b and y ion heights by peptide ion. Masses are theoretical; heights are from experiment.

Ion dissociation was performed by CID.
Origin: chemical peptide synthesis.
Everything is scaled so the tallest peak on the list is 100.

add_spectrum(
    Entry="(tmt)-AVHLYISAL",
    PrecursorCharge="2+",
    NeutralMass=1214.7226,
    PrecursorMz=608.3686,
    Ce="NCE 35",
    mz_array=np.array([290.171,325.713,400.276,403.255,407.245,463.787,507.303,537.335,542.821,566.318,650.419,813.482,926.566]),
    intensity_array=np.array([2,26,3,5,85,100,52,13,39,5,18,19,10]),
    assignment=["y3","b4²⁺","b2","y4","b5²⁺","b6²⁺","b7²⁺","b3","b8²⁺","y5","b4","b5","b6"]
)

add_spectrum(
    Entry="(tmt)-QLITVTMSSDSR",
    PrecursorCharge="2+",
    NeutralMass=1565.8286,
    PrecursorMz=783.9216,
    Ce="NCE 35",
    mz_array=np.array([262.151,358.229,377.178,464.210,471.313,551.242,584.397,682.282,685.445,882.399,885.561,983.446,1016.601,1096.530,1103.633,1190.665,1209.614,1305.692,1392.724]),
    intensity_array=np.array([72,39,2,2,46,6,52,8,29,14,19,50,6,35,7,2,37,100,4]),
    assignment=["y2","b1","y3","y4","b2","y5","b3","y6","b4","y8","b6","y9","b7","y10","b8","b9","y11","b10","b11"]
)

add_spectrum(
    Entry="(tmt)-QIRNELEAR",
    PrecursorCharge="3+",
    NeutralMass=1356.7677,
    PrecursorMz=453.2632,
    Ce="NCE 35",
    mz_array=np.array([175.119,246.156,314.211,358.229,366.188,371.232,375.199,435.753,471.313,488.283,492.295,500.780,556.817,592.335,617.325,731.368]),
    intensity_array=np.array([7,27,10,10,1,7,11,27,8,20,17,5,100,26,5,7]),
    assignment=["y1","y2","b3²⁺","b1","y6²⁺","b4²⁺","y3","b5²⁺","b2","y4","b6²⁺","y8²⁺","b7²⁺","b8²⁺","y5","y6"]
)

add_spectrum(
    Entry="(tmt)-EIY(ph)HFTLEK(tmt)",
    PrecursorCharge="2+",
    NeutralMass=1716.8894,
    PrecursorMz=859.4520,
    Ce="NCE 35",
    mz_array=np.array([359.213,360.229,376.276,426.696,472.297,502.292,505.318,550.754,607.296,618.402,623.807,671.818,680.349,715.327,719.450,852.385,866.518,999.454,1003.577,1100.502,1213.586,1246.607,1342.628,1359.691]),
    intensity_array=np.array([66,8,100,2,40,1,55,4,5,56,3,17,16,55,94,19,41,59,70,11,27,36,97,53]),
    assignment=["b1","y4²⁺","y1","b4²⁺","b2","y6²⁺","y2","b6²⁺","b7²⁺","y3","y7²⁺","b8²⁺","y8²⁺","b3","y4","b4","y5","b5","y6","b6","b7","y7","b8","y8"]
)

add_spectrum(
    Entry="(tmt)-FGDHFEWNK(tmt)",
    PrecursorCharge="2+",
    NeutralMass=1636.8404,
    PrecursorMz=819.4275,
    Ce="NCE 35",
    mz_array=np.array([376.276,377.239,434.260,490.319,545.288,549.287,631.312,676.398,686.346,833.414,952.509,962.457,1089.568,1148.536,1204.595,1261.616,1262.579]),
    intensity_array=np.array([8,7,5,9,1,100,1,28,12,5,17,20,91,5,2,8,8]),
    assignment=["y1","b1","b2","y2","y6²⁺","b3","y8²⁺","y3","b4","b5","y5","b6","y6","b7","y7","y8","b8"]
)

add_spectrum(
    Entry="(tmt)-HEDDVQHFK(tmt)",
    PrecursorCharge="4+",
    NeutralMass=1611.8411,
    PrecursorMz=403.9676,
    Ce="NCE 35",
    mz_array=np.array([184.118,220.806,248.639,262.176,263.492,296.515,306.153,330.705,334.857,363.666,364.175,367.229,373.199,376.276,394.734,413.201,416.214,444.269,477.230,496.272,501.782,523.344,545.759,559.296,611.299,623.817,660.403,726.326,825.394,953.453]),
    intensity_array=np.array([14,1,22,19,3,3,48,51,2,48,76,66,4,100,58,34,1,24,52,5,35,84,47,42,2,15,10,8,13,9]),
    assignment=["b1²⁺","y3³⁺","b2²⁺","y2²⁺","y4³⁺","y5³⁺","b3²⁺","y3²⁺","y6³⁺","b4²⁺","b7³⁺","b1","y7³⁺","y1","y4²⁺","b5²⁺","y8³⁺","y5²⁺","b6²⁺","b2","y6²⁺","y2","b7²⁺","y7²⁺","b3","y8²⁺","y3","b4","b5","b6"]
)

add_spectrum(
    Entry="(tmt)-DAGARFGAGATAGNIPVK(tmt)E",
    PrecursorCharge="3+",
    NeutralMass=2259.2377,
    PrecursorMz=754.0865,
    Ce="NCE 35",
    mz_array=np.array([345.197,350.701,351.223,416.234,473.256,505.318,516.775,544.293,552.293,602.817,604.387,638.336,666.847,700.394,701.440,723.868,780.410,780.933,814.524,828.936,878.471,894.502,904.484,923.013,928.567,958.531,985.588,1056.625,1103.579,1157.673,1275.664,1332.686,1446.729,1559.813,1560.858]),
    intensity_array=np.array([7,2,5,2,2,12,2,4,3,8,6,6,8,5,100,64,37,38,6,2,6,1,4,4,3,25,7,3,2,2,1,1,3,4,3]),
    assignment=["b1","b5²⁺","y4²⁺","b2","b3","y2","b9²⁺","b4","b10²⁺","b11²⁺","y3","b12²⁺","b13²⁺","b5","y4","b14²⁺","b15²⁺","y14²⁺","y5","b16²⁺","b17²⁺","y16²⁺","b7","y17²⁺","y6","y18²⁺","y7","y8","b10","y9","b12","b13","b14","b15","y14"]
)

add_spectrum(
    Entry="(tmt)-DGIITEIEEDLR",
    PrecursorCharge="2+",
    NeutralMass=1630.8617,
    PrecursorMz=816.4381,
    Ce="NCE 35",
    mz_array=np.array([288.203,345.197,387.703,402.219,403.230,515.303,532.273,559.290,628.387,661.315,729.434,774.399,858.477,903.442,971.561,1004.490,1100.604,1117.573,1229.646,1230.658,1287.679,1344.673,1457.757]),
    intensity_array=np.array([59,14,2,8,4,24,8,2,21,7,9,15,29,5,14,15,20,23,11,6,21,100,5]),
    assignment=["y2","b1","y6²⁺","b2","y3","b3","y4","y9²⁺","b4","y5","b5","y6","b6","y7","b7","y8","b8","y9","b9","y10","y11","b10","b11"]
)

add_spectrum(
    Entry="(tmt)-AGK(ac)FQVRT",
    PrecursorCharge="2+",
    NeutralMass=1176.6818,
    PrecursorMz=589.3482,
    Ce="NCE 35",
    mz_array=np.array([276.167,301.207,338.205,358.229,375.235,402.234,451.768,503.294,528.334,529.819,650.362,675.403,803.461,820.468,877.489,902.530]),
    intensity_array=np.array([18,21,12,15,37,14,10,9,95,100,22,52,94,9,49,46]),
    assignment=["y2","b1","b4²⁺","b2","y3","b5²⁺","b6²⁺","y4","b3","b7²⁺","y5","b4","b5","y6","y7","b6"]
)

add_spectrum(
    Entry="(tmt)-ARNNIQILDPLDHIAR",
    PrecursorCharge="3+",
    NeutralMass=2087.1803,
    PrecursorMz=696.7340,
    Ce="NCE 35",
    mz_array=np.array([343.201,399.743,411.235,463.772,468.749,496.299,520.314,576.856,611.326,634.370,645.862,682.896,685.394,724.410,739.438,796.952,798.478,821.463,865.481,894.497,922.023,926.537,936.490,957.542,1039.621,1049.574,1162.658,1267.732]),
    intensity_array=np.array([2,2,6,14,2,39,13,10,3,100,2,4,4,2,2,51,2,57,3,3,3,3,6,6,2,5,2,4]),
    assignment=["b4²⁺","b5²⁺","y7²⁺","b6²⁺","y8²⁺","y4","b7²⁺","b8²⁺","y5","b9²⁺","y11²⁺","b10²⁺","b4","y6","b11²⁺","b12²⁺","b5","y7","b13²⁺","y15²⁺","b14²⁺","b6","y8","b15²⁺","b7","y9","y10","b9"]
)

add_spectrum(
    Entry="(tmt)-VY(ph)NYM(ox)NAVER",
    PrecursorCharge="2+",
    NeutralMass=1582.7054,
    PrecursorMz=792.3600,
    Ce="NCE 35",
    mz_array=np.array([304.162,329.239,403.230,449.708,474.267,506.729,572.268,588.310,628.244,686.311,735.345,849.375,898.409,996.410,1012.452,1110.453,1181.490,1255.481,1280.558,1409.601]),
    intensity_array=np.array([38,23,51,4,65,55,51,68,25,67,100,47,73,57,30,59,45,38,43,90]),
    assignment=["y2","b1","y3","y7²⁺","y4","y8²⁺","b2","y5","y9²⁺","b3","y6","b4","y7","b5","y8","b6","b7","y9","b8","b9"]
)

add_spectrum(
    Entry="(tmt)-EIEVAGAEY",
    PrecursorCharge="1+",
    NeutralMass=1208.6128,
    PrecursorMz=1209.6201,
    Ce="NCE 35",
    mz_array=np.array([359.213,472.297,601.339,700.408,771.445,828.466,899.504,1028.546]),
    intensity_array=np.array([7,13,61,57,57,48,68,100]),
    assignment=["b1","b2","b3","b4","b5","b6","b7","b8"]
)

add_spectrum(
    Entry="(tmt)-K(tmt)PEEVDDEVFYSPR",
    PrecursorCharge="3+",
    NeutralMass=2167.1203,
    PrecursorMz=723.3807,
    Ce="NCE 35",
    mz_array=np.array([272.172,294.218,342.744,359.204,407.265,521.321,522.267,669.336,700.869,750.403,768.404,813.523,897.446,905.469,942.566,948.985,997.512,1012.473,1041.635,1127.500,1226.569,1271.688,1355.611,1581.707]),
    intensity_array=np.array([7,24,4,11,41,22,26,50,100,7,43,2,72,13,4,13,20,61,2,24,17,2,13,33]),
    assignment=["y2","b1²⁺","b2²⁺","y3","b3²⁺","b5²⁺","y4","y5","b8²⁺","b9²⁺","y6","b3","y7","b11²⁺","b4","b12²⁺","b13²⁺","y8","b5","y9","y10","b7","y11","y13"]
)